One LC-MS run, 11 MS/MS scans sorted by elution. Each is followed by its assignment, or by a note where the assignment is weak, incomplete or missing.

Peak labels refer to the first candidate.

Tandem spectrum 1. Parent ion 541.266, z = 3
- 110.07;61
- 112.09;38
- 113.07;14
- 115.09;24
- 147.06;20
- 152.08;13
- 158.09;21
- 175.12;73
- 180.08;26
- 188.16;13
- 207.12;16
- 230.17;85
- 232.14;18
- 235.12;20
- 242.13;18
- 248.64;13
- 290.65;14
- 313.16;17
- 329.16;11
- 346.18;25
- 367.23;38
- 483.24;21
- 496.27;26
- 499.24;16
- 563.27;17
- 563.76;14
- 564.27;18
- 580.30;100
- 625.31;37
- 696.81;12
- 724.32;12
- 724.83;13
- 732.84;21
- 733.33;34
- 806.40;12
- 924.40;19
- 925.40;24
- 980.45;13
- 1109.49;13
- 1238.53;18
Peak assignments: 175.12 [y1 +R], 232.14 [y2 +G], 346.18 [y3 +N], 483.24 [y4 +H], 242.13 [y4++], 580.30 [y5 +P], 290.65 [y5++], 499.24 [y8++ +C[+71.0371]SR], 563.76 [y9++ +E], 367.23 [b1 +[+229.1629]-H], 496.27 [b2 +E], 248.64 [b2++], 625.31 [b3 +E], 313.16 [b3++], 158.09 [y1-NH3], 329.16 [y3-NH3], 563.27 [y5-NH3], 806.40 [y7-NH3], 980.45 [y8-NH3], 1109.49 [y9-NH3], 1238.53 [y10-NH3], 207.12 [int(PH-CO)], 235.12 [int(PH)], 110.07 [H immonium], 112.09 [R-NH3 immonium], 230.17 [whole tag], 564.27 [y9++ M+1]
Peptide: [+229.1629]-HEEC[+71.0371]SRPHNGR
Chance of being right: 0.90

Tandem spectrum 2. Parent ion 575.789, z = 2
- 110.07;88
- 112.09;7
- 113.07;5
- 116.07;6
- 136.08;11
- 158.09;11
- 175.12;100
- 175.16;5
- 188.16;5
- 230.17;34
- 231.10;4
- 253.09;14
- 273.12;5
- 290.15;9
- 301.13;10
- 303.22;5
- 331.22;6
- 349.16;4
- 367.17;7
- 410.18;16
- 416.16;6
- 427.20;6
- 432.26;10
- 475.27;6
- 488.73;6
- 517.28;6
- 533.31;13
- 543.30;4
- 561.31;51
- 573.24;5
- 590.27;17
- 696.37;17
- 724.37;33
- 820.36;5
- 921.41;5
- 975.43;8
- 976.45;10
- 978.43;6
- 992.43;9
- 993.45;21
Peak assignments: 175.12 [y1 +R], 290.15 [y2 +D], 427.20 [y3 +H], 590.27 [y4 +Y], 820.36 [y6 +TE], 331.22 [b1 +[TMT6plex]-T], 432.26 [b2 +T], 561.31 [b3 +E], 724.37 [b4 +Y], 976.45 [b6 +HD], 488.73 [b6++], 158.09 [y1-NH3], 273.12 [y2-NH3], 410.18 [y3-NH3], 573.24 [y4-NH3], 543.30 [b3-H2O], 303.22 [a1], 533.31 [a3], 696.37 [a4], 231.10 [int(TE)], 253.09 [int(HD)], 301.13 [int(YH)], 416.16 [int(YHD)], 110.07 [H immonium], 112.09 [R-NH3 immonium], 136.08 [Y immonium], 230.17 [whole tag]
Peptide: [TMT6plex]-TTEYHDR
Chance of being right: 0.99
Formula: C46[13C]4H76N13[15N]O17; Calculated mass: 1149.5617 Da; Explained intensity: 84%

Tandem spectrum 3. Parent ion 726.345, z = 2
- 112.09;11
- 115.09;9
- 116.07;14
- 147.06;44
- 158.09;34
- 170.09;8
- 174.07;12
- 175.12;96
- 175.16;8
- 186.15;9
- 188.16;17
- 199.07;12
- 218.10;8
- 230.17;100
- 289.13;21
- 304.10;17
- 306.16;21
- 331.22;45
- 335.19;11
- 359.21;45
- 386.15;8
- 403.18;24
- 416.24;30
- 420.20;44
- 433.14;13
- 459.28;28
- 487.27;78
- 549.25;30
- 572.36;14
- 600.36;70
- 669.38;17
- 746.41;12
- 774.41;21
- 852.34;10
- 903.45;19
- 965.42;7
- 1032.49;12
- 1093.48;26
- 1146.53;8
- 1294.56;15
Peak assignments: 175.12 [y1 +R], 306.16 [y2 +M], 420.20 [y3 +N], 549.25 [y4 +E], 852.34 [y6 +C[+71.0371]E], 965.42 [y7 +L], 1093.48 [y9 +GA], 359.21 [b1 +[+229.1629]-E], 416.24 [b2 +G], 487.27 [b3 +A], 600.36 [b4 +L], 774.41 [b5 +C[+71.0371]], 903.45 [b6 +E], 1032.49 [b7 +E], 1146.53 [b8 +N], 158.09 [y1-NH3], 289.13 [y2-NH3], 403.18 [y3-NH3], 331.22 [a1], 459.28 [a3], 572.36 [a4], 746.41 [a5], 304.10 [int(C[+71.0371]E)], 433.14 [int(C[+71.0371]EE)], 112.09 [R-NH3 immonium], 230.17 [whole tag]
Peptide: [+229.1629]-EGALC[+71.0371]EENMR
Chance of being right: 0.90

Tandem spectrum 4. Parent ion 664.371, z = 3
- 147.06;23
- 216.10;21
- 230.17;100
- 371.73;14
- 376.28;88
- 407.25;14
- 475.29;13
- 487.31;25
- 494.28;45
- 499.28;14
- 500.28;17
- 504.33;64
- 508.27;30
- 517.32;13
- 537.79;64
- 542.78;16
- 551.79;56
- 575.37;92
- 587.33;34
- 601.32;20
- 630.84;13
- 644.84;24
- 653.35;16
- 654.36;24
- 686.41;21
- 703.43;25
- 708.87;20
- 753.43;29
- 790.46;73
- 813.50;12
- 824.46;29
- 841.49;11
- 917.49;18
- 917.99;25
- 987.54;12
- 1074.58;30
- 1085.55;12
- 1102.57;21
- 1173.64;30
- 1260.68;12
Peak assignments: 376.28 [y1 +K[+229.1629]], 504.33 [y2 +Q], 575.37 [y3 +A], 703.43 [y4 +Q], 790.46 [y5 +S], 517.32 [b2 +[+229.1629]-MR], 841.49 [b6], 508.27 [b7++ +C[+71.0371]], 1102.57 [b8 +S], 551.79 [b8++], 601.32 [b9++ +V], 644.84 [b10++ +S], 708.87 [b11++ +Q], 487.31 [y2-NH3], 686.41 [y4-NH3], 500.28 [b2-NH3], 654.36 [b4-NH3], 753.43 [b5-NH3], 824.46 [b6-NH3], 1085.55 [b8-NH3], 542.78 [b8-H2O++], 813.50 [a6], 1074.58 [a8], 216.10 [int(SQ)], 230.17 [whole tag]
Peptide: [+229.1629]-MRPGVAC[+71.0371]SVSQAQK[+229.1629]
Chance of being right: 0.90

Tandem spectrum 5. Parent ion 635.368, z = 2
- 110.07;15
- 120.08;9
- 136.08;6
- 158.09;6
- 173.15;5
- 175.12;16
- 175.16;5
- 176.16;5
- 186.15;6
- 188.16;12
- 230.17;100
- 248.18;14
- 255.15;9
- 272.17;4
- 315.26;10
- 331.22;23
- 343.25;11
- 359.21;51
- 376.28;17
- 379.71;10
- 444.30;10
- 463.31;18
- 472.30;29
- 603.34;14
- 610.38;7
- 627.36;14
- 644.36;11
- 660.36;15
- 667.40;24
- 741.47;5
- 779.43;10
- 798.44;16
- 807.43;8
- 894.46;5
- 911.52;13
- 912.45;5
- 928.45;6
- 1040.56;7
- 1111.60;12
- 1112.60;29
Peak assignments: 376.28 [y1 +K[TMT6plex]], 463.31 [y2 +S], 610.38 [y3 +F], 667.40 [y4 +G], 798.44 [y5 +M], 911.52 [y6 +L], 359.21 [b1 +[TMT6plex]-E], 472.30 [b2 +L], 603.34 [b3 +M], 660.36 [b4 +G], 807.43 [b5 +F], 894.46 [b6 +S], 331.22 [a1], 444.30 [a2], 779.43 [a5], 120.08 [F immonium], 230.17 [whole tag]
Peptide: [TMT6plex]-ELMGFSK[TMT6plex]
Chance of being right: 0.99
Formula: C52[13C]8H98N10[15N]2O15S; Calculated mass: 1268.7204 Da; Explained intensity: 62%

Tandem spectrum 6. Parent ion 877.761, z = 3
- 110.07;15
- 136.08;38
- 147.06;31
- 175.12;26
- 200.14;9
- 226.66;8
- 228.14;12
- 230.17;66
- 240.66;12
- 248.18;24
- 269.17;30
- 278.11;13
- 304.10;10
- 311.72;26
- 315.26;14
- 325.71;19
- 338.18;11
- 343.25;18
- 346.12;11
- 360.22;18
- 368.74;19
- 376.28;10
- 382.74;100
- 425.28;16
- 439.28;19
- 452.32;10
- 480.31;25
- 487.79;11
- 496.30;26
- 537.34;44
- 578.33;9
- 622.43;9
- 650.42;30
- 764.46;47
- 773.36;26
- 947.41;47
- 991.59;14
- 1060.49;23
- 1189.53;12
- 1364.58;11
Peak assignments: 175.12 [y1 +R], 338.18 [y2 +Y], 773.36 [y6], 947.41 [y7 +C[+71.0371]], 1060.49 [y8 +I], 1189.53 [y9 +E], 343.25 [b1 +[+229.1629]-L], 480.31 [b2 +H], 240.66 [b2++], 537.34 [b3 +G], 269.17 [b3++], 650.42 [b4 +L], 325.71 [b4++], 764.46 [b5 +N], 382.74 [b5++], 439.28 [b6++ +I], 991.59 [b7 +N], 496.30 [b7++], 487.79 [b7-NH3++], 315.26 [a1], 452.32 [a2], 622.43 [a4], 200.14 [int(LN-CO)], 228.14 [int(LN)], 278.11 [int(NY)], 304.10 [int(C[+71.0371]E)], 346.12 [int(C[+71.0371]GN)], 110.07 [H immonium], 136.08 [Y immonium], 230.17 [whole tag]
Peptide: [+229.1629]-LHGLNINYNC[+71.0371]EIC[+71.0371]GNYTYR
Chance of being right: 0.90

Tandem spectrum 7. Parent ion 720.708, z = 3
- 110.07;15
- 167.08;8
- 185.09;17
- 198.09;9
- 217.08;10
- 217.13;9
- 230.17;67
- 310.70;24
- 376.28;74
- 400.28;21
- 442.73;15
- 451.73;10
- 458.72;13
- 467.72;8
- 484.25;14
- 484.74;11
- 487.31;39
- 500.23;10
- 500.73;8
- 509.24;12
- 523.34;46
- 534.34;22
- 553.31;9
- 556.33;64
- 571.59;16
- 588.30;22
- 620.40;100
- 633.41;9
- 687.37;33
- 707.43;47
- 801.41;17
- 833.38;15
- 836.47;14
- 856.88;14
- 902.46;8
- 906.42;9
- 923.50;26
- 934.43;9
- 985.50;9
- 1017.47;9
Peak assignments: 376.28 [y1 +K[+229.1629]], 523.34 [y2 +F], 620.40 [y3 +P], 310.70 [y3++], 707.43 [y4 +S], 836.47 [y5 +E], 923.50 [y6 +S], 400.28 [b2 +[+229.1629]-GI], 487.31 [b3 +S], 167.08 [int(SP-H2O)], 185.09 [int(SP)], 217.08 [int(SE)], 230.17 [whole tag]
Peptide: [+229.1629]-GISC[+71.0371]M[+15.9949]NTTLSESPFK[+229.1629]
Chance of being right: 0.90

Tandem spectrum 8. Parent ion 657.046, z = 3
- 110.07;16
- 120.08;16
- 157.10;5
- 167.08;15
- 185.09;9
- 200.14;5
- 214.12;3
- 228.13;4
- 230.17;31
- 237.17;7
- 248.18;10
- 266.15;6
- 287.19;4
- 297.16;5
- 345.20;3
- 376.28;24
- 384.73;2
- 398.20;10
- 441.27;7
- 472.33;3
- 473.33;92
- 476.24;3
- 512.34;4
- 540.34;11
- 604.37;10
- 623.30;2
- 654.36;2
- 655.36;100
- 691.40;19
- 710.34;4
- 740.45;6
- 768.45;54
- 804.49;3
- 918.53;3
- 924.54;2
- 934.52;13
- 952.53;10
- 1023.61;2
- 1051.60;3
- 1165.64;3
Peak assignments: 376.28 [y1 +K[TMT6plex]], 473.33 [y2 +P], 237.17 [y2++], 604.37 [y3 +M], 691.40 [y4 +S], 804.49 [y5 +L], 918.53 [y6 +N], 287.19 [b1 +[TMT6plex]-G], 441.27 [b3 +PG], 540.34 [b4 +V], 655.36 [b5 +D], 768.45 [b6 +L], 952.53 [b8 +PS], 1051.60 [b9 +V], 1165.64 [b10 +N], 934.52 [b8-H2O], 512.34 [a4], 740.45 [a6], 924.54 [a8], 1023.61 [a9], 157.10 [int(GV)], 167.08 [int(PS-H2O)], 185.09 [int(PS)], 200.14 [int(NL-CO)], 214.12 [int(VN)], 228.13 [int(NL)], 398.20 [int(PSVN)], 230.17 [whole tag]
Peptide: [TMT6plex]-GPGVDLPSVNLSMPK[TMT6plex]
Chance of being right: 0.99
Formula: C82[13C]8H151N19[15N]2O25S; Calculated mass: 1968.1120 Da; Explained intensity: 86%

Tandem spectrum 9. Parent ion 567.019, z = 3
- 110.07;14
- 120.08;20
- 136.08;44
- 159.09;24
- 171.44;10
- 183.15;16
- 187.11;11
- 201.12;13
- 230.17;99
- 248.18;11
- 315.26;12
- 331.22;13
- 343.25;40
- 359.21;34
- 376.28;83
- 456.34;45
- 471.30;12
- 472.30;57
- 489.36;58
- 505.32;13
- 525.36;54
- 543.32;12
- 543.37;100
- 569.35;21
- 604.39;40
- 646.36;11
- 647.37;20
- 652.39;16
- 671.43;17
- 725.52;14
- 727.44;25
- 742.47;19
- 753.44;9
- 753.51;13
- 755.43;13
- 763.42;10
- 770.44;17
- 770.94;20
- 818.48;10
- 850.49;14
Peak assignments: 376.28 [y1 +K[TMT6plex]], 489.36 [y2 +I], 604.39 [y3 +D], 818.48 [y5 +DV], 343.25 [b1 +[TMT6plex]-L], 456.34 [b2 +L], 543.37 [b3 +S], 753.51 [b5 +PL], 525.36 [b3-H2O], 315.26 [a1], 725.52 [a5], 201.12 [int(LS)], 230.17 [whole tag]
Peptide: [TMT6plex]-LLSPLQDVDIK[TMT6plex]
Chance of being right: 0.99
Formula: C72[13C]8H137N15[15N]2O22; Calculated mass: 1698.0333 Da; Explained intensity: 54%
Another precursor seems to contribute: [TMT6plex]-ELPWPPTFEK[TMT6plex] [z=3] - 472.30 [b2], 505.32 [y2], 569.35 [b3], 652.39 [y3], 753.44 [y4], 755.43 [b4], 850.49 [y5]

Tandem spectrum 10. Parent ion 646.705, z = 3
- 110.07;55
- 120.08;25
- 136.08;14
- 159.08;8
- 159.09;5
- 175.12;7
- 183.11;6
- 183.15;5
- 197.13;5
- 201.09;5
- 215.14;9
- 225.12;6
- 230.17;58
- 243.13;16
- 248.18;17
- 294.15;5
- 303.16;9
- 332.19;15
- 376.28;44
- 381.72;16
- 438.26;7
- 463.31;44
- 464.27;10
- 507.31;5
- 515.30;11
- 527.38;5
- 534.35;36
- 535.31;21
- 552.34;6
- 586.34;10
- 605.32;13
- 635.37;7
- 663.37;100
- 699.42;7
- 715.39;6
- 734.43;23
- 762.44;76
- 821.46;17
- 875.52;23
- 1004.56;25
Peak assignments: 376.28 [y1 +K[TMT6plex]], 463.31 [y2 +S], 534.35 [y3 +A], 734.43 [y5 +AE], 821.46 [y6 +S], 464.27 [b2 +[TMT6plex]-SF], 535.31 [b3 +A], 663.37 [b4 +Q], 762.44 [b5 +V], 875.52 [b6 +L], 1004.56 [b7 +E], 507.31 [a3], 635.37 [a4], 159.08 [int(SA)], 201.09 [int(AE)], 215.14 [int(LE-CO)], 225.12 [int(LE-H2O)], 243.13 [int(LE)], 120.08 [F immonium], 230.17 [whole tag]
Peptide: [TMT6plex]-SFAQVLELSAEASK[TMT6plex]
Chance of being right: 0.99
Formula: C81[13C]8H146N18[15N]2O27; Calculated mass: 1937.0875 Da; Explained intensity: 71%

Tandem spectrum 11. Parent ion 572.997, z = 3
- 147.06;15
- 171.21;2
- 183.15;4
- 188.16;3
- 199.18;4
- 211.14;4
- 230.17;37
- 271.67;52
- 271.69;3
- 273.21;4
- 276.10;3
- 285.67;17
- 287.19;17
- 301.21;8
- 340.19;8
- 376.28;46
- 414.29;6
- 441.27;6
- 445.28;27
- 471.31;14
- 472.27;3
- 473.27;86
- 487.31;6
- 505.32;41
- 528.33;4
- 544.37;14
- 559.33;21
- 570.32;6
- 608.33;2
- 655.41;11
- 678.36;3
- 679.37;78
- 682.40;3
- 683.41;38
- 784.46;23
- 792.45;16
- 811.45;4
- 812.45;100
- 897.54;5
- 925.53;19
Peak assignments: 376.28 [y1 +K[+229.1629]], 505.32 [y2 +E], 679.37 [y3 +C[+71.0371]], 340.19 [y3++], 792.45 [y4 +I], 287.19 [b1 +[+229.1629]-G], 473.27 [b2 +W], 570.32 [b3 +P], 683.41 [b4 +L], 812.45 [b5 +E], 925.53 [b6 +L], 487.31 [y2-H2O], 445.28 [a2], 655.41 [a4], 784.46 [a5], 897.54 [a6], 183.15 [int(PL-CO)], 211.14 [int(PL)], 230.17 [whole tag]
Peptide: [+229.1629]-GWPLELIC[+71.0371]EK[+229.1629]
Chance of being right: 0.50
Other contenders: [+229.1629]-GWPLELLC[+71.0371]EK[+229.1629] [0.35]
I/L variants: identical fragment masses.

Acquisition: Organism: Homo sapiens. The study asks how homozygous knockout of HBB in the human erythroid progenitor cell line HUDEP2 leads to up-regulation of HBG1/2 (fetal globin). Wild-type and HBB-knockout cells (three biological replicates each) were compared by ATAC-seq, RNA-seq, TMT-labelled proteomics and TiO2-enriched phosphoproteomics. Sample conditions: strain: HUDEP2; material: cells; mixed conditions: wild type and HBB knockout. The peptides come from proteins digested with trypsin. Instrument: LTQ Orbitrap; fragmentation: HCD.